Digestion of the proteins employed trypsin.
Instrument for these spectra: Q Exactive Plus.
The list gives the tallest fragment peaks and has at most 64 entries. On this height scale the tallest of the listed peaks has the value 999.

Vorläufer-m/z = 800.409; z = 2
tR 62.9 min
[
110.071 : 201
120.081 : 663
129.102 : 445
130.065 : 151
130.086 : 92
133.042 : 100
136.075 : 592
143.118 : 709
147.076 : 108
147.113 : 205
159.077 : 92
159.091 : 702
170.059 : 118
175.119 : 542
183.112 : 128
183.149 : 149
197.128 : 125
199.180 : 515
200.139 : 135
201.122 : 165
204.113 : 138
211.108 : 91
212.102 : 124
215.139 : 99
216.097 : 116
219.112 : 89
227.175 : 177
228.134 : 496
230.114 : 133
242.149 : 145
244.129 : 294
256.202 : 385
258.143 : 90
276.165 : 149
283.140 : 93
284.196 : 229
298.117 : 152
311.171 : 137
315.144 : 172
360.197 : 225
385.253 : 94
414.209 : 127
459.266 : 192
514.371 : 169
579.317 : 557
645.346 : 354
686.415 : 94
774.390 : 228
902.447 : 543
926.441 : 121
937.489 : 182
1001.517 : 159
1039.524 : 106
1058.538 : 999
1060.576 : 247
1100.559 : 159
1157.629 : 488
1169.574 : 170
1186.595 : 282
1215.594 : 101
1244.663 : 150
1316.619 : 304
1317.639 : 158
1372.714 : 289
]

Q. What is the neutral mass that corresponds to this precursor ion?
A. Multiplying (m/z − 1.00728) by 2 gives a neutral mass of 1598.803 Da.

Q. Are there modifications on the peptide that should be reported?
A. No.

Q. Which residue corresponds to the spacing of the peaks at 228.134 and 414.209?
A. They sit 186.075 apart, and that matches tryptophan (W) (residue mass 186.079).

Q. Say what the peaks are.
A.
| m/z | ion |
|---|---|
| 175.119 | y_1+ +R |
| 360.197 | y_3+ +NA |
| 459.266 | y_4+ +V |
| 645.346 | y_5+ +W |
| 774.390 | y_6+ +E |
| 902.447 | y_7+ +Q |
| 1001.517 | y_8+ +V |
| 1058.538 | y_9+ +G |
| 1186.595 | y_10+ +Q |
| 228.134 | b_2+ +LN |
| 414.209 | b_3+ +W |
| 1169.574 | y_10-NH3+ |
| 211.108 | b_2-NH3+ |
| 200.139 | a_2+ |
| 159.091 | immonium W |

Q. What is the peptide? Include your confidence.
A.
  LNWQGVQEWVNAR 99%

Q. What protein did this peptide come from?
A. ATP-citrate synthase (PTTT1_LOCUS11645, A0A8J9S2J9), residues 78 to 90.

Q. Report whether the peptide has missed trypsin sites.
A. Zero.